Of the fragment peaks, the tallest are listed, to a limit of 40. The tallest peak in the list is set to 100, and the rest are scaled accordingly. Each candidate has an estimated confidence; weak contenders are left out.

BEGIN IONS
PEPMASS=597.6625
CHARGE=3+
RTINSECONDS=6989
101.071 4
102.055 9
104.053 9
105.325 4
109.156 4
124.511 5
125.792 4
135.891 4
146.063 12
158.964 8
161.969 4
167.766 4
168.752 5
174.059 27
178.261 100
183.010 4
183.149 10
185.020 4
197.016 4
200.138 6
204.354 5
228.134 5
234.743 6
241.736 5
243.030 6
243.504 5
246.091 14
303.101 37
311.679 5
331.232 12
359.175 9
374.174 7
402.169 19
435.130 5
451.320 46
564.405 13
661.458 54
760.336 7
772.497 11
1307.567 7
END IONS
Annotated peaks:
451.320 y1 +K[+304.2071]
564.405 y2 +I
661.458 y3 +P
331.232 y3^2
174.059 b1 +[+42.0106]-M
303.101 b2 +E
402.169 b3 +V
760.336 b6 +MNL
146.063 a1
374.174 a3
200.138 int. NL-CO
228.134 int. NL
246.091 int. MN
359.175 int. MNL
101.071 immonium Q
102.055 immonium E
104.053 immonium M
Best match: [+42.0106]-MEVMNLIEQPIK[+304.2071]
Posterior probability: 0.99
Formula: C73[13C]7H136N16[15N]2O23S2; Calculated mass: 1789.9643 Da; Share of listed intensity explained: 57%; Bond coverage: 7 of 11; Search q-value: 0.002; Protein: Junction plakoglobin (Jup, Q02257); Location: 1-12; Residues the ladder does not order: M4-L6, I7-Q9

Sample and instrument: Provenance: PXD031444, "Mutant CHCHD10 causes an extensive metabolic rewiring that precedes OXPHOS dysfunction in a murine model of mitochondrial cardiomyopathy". Organism of origin: Mus musculus. Conditions of this sample: material: heart. The digesting enzyme was trypsin. Setup: Orbitrap Fusion Lumos, HCD.